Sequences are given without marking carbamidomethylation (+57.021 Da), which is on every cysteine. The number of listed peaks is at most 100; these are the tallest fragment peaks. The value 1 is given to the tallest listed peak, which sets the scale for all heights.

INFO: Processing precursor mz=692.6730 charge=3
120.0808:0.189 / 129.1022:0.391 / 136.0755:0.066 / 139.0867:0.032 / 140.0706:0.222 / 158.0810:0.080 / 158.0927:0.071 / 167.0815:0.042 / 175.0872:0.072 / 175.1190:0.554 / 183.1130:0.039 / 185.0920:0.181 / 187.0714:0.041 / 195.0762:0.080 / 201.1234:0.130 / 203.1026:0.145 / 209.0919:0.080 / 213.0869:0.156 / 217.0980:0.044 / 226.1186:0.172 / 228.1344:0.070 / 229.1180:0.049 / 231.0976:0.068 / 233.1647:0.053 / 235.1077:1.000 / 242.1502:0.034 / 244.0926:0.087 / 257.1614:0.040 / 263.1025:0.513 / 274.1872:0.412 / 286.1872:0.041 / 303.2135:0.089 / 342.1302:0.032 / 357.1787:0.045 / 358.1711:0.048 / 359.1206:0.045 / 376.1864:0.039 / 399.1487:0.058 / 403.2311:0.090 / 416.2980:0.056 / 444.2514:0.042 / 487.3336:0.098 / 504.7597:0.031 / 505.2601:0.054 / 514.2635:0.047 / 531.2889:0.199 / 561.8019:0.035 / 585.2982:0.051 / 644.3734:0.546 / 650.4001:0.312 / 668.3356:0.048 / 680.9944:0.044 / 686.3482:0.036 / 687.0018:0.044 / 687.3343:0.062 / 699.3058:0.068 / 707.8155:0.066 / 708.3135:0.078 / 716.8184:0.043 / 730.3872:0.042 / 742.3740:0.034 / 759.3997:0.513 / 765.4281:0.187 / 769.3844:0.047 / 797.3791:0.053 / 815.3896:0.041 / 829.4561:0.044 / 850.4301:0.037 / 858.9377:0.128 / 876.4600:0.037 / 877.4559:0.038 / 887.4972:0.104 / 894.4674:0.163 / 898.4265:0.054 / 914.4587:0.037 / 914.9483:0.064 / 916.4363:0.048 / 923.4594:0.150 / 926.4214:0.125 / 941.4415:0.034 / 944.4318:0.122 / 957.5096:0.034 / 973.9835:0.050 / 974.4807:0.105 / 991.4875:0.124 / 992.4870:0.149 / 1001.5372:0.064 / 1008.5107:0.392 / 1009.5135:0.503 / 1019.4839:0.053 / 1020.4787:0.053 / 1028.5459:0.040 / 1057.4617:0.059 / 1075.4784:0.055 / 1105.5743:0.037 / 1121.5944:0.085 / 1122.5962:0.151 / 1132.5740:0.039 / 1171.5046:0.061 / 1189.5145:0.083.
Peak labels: 175.12 -> y1; 644.37 -> y5; 759.40 -> y6; 274.19 -> y2; 531.29 -> y4; 213.09 -> b2-H2O; 923.46 -> y15++; 203.10 -> a2; 858.94 -> y14++; 926.42 -> b8-H2O; 944.43 -> b8; 974.48 -> y16++ M+1; 887.50 -> y7; 403.23 -> y3; 1189.51 -> b10; 708.31 -> b12-NH3++; 158.09 -> y1-NH3; 231.10 -> b2; 707.82 -> b12-H2O++; 1001.54 -> y8; 914.95 -> y15-NH3++; 687.33 -> p-NH3+++ M+1; 1171.50 -> b10-H2O; 1057.46 -> b9-H2O; 399.15 -> b4-H2O; 1075.48 -> b9; 797.38 -> b7-H2O; 973.98 -> y16++; 668.34 -> b6-H2O; 358.17 -> int. NKD; 916.44 -> a8; 514.26 -> y4-NH3; 357.18 -> int. DLQ; 687.00 -> p-NH3+++; 716.82 -> b12++; 444.25 -> y7++; 815.39 -> b7; 257.16 -> y2-NH3; 1132.57 -> y9; 850.43 -> y14-NH3++; 914.46 -> y15-H2O++; 686.35 -> b6; 742.37 -> y6-NH3; 342.13 -> b3-H2O
Ranking:
1. ETEGLREEMNKDLQEVR (prob. 0.99)
Modifications: none
Elemental formula: C84H142N26O33S
Monoisotopic mass: 2074.9953 Da
Intensity explained: 42%
Cleavages seen: 14 of 16
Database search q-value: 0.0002
Observed mass: 2074.997 Da
Order taken from the database: G4-R6

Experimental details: The enzyme used for digestion was trypsin. Spectra from Q Exactive.